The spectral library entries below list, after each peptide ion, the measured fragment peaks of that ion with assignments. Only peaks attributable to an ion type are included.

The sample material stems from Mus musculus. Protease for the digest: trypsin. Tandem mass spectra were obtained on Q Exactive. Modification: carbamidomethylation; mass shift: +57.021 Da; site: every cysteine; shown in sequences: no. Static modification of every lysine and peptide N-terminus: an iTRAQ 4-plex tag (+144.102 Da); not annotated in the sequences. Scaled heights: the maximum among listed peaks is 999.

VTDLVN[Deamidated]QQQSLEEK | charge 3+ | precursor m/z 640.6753
101.07 106 Q immonium
145.11 228 intact tag
244.09 194 int N[Deamidated]Q
244.18 95 b1
257.12 56 int QQ
291.21 548 y1
345.23 48 b2
402.25 170 y2-H2O
420.26 396 y2
460.25 999 b3
531.29 237 y3-H2O
545.34 94 a4
549.30 349 y3
573.34 956 b4
662.39 207 y4
672.41 370 b5
749.42 433 y5
787.43 315 b6
859.46 51 y6-H2O
860.45 125 y6-NH3
877.47 87 y6
915.49 75 b7
988.51 53 y7-NH3
Confidence: 99%

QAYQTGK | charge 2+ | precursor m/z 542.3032
136.08 128 Y immonium
145.11 832 intact tag
245.17 237 a1
273.17 598 b1
291.21 777 y1
344.20 281 b2
348.24 732 y2
363.17 83 int AYQ
449.28 999 y3
479.27 249 a3
507.27 289 b3
533.79 495 parent-NH3^2+
559.33 154 y4-H2O
560.32 412 y4-NH3
577.34 329 y4
635.33 214 b4
740.41 508 y5
811.45 732 y6
Confidence: 99%

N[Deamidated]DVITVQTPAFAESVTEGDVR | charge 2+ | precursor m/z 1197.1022
169.10 40 int PA
175.12 173 y1
260.14 99 b1
274.19 846 y2
316.17 35 int PAF
357.15 49 b2-H2O
375.16 999 b2
387.20 48 int PAFA
428.23 38 y4-H2O
446.24 272 y4
474.23 880 b3
516.24 56 int PAFAE
559.32 159 a4
575.28 31 y5
587.32 371 b4
659.30 34 y6-NH3
670.35 532 b5-H2O
676.33 40 y6
688.36 130 b5
759.44 37 a6
769.42 78 b6-H2O
775.39 36 y7
787.43 57 b6
862.42 82 y8
915.49 95 b7
998.53 34 b8-H2O
1062.50 36 y10
1209.58 33 y11
1377.66 135 y13
1478.71 43 y14
Confidence: 99%